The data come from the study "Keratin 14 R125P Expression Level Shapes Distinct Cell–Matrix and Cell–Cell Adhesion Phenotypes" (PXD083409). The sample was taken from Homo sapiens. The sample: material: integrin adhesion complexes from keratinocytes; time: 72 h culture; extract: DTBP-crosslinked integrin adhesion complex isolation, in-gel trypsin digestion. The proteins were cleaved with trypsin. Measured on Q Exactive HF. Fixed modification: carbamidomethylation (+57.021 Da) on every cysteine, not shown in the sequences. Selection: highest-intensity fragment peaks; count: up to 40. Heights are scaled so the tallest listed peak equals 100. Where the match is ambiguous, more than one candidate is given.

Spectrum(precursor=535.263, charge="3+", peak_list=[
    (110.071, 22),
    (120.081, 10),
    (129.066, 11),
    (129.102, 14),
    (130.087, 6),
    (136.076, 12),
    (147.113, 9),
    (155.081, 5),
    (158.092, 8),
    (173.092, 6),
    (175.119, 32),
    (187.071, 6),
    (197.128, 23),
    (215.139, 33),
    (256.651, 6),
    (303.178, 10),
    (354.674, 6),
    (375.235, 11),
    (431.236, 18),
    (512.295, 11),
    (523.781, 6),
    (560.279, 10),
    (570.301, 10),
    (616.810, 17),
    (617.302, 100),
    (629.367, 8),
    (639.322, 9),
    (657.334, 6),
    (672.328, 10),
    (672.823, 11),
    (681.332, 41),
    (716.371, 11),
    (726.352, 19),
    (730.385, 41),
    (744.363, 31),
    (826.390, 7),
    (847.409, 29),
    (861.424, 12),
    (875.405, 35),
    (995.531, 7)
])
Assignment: EIEADRSYQHSLR [near certain, 99%]
Calculated mass: 1602.7750 Da; Share of listed intensity explained: 32%; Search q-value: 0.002; Protein: Laminin subunit gamma-2 (LAMC2, Q13753); Protein positions: 838-850; Termini: one end was not made by the enzyme; Order not shown by the fragments: E1-I2, A4-D5, R6-Q9, S11-L12
Fragment assignments: 175.12 (y1); 375.24 (y3); 512.30 (y4); 256.65 (y4 2+); 523.78 (y8 2+); 616.81 (y10 2+); 681.33 (y11 2+); 158.09 (y1-NH3); 672.33 (y11-H2O 2+); 672.82 (y11-NH3 2+); 215.14 (a2); 110.07 (Imm-H); 136.08 (Imm-Y)